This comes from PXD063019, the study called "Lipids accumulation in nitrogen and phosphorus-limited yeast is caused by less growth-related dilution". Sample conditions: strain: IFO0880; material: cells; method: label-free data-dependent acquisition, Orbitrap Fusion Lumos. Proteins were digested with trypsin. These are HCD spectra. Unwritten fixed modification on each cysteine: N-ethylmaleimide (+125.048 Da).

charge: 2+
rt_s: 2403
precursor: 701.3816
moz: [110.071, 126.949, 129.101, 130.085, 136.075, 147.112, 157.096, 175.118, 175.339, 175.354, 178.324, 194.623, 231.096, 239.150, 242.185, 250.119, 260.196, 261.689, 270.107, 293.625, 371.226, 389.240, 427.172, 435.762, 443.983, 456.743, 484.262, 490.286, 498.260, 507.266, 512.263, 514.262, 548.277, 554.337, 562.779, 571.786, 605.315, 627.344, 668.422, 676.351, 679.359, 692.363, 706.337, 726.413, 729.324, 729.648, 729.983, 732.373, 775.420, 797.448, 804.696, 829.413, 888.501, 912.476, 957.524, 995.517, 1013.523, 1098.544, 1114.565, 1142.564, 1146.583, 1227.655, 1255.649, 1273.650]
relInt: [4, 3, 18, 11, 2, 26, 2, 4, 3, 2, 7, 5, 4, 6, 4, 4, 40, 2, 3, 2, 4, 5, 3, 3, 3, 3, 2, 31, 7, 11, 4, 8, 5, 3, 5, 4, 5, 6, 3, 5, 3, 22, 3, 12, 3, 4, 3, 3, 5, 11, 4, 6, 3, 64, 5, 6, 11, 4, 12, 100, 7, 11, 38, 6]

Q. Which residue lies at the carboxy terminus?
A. K, that is, lysine.

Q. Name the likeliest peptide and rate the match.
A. VREEIVADTELK, probability 0.99

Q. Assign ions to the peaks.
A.
- y1-18, 129.101
- y1-17, 130.085
- y1, 147.112
- internal TE, 231.096
- b2-17, 239.150
- y2-18, 242.185
- y2, 260.196
- y3-18, 371.226
- y3, 389.240
- b8^2+, 456.743
- y4, 490.286
- b9-18^2+, 498.260
- b9^2+, 507.266
- b4, 514.262
- b10-18^2+, 562.779
- b10^2+, 571.786
- y5, 605.315
- b5, 627.344
- y6, 676.351
- b6, 726.413
- y7, 775.420
- b7, 797.448
- y8, 888.501
- b8, 912.476
- b9-18, 995.517
- b9, 1013.523
- a10, 1114.565
- b10, 1142.564
- y10, 1146.583
- a11, 1227.655
- b11, 1255.649